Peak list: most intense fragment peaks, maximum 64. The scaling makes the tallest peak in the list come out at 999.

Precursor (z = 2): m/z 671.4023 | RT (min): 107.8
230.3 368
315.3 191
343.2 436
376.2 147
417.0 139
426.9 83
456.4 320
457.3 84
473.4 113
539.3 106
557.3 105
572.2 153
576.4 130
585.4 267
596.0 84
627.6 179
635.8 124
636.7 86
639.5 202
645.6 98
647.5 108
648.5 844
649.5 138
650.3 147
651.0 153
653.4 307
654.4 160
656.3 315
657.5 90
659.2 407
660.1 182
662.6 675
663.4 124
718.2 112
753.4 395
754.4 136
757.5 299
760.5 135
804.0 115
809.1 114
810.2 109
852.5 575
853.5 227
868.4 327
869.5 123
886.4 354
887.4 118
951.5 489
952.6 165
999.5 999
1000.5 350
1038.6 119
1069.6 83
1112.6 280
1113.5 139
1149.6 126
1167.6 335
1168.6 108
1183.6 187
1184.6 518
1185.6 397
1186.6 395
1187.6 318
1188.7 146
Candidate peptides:
1. (+229.16)-LIT(+27.99)PAVVSER: good, 90%
Modified residues: a TMT 6/10/11-plex tag on the N-terminus and formylation on T3; Elemental formula: C57[13C]4H105N14[15N]O18; Calculated mass: 1340.7867 Da; Precursor error: +2.5 ppm; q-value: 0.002; Measured neutral mass: 1340.790 Da; Residues whose order the peaks leave open: P4-A5
Matched peaks:
315.3	a1
343.2	b1
456.4	b2
457.3	b2 isotope
557.3	a3
572.2	y5-NH3
585.4	b3
662.6	p-H2O++
753.4	b5
754.4	b5 isotope
757.5	y7
852.5	b6
853.5	b6 isotope
886.4	y8
887.4	y8 isotope
951.5	b7
952.6	b7 isotope
999.5	y9
1000.5	y9 isotope
1038.6	b8
1149.6	b9-H2O
1167.6	b9
1168.6	b9 isotope

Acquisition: Species sampled: Homo sapiens. Sample conditions: strain: OCI-AML3; material: cells. Proteins were proteolysed with trypsin. Frag. method: CID. MS2 resolution: low (0.5 m/z tolerance).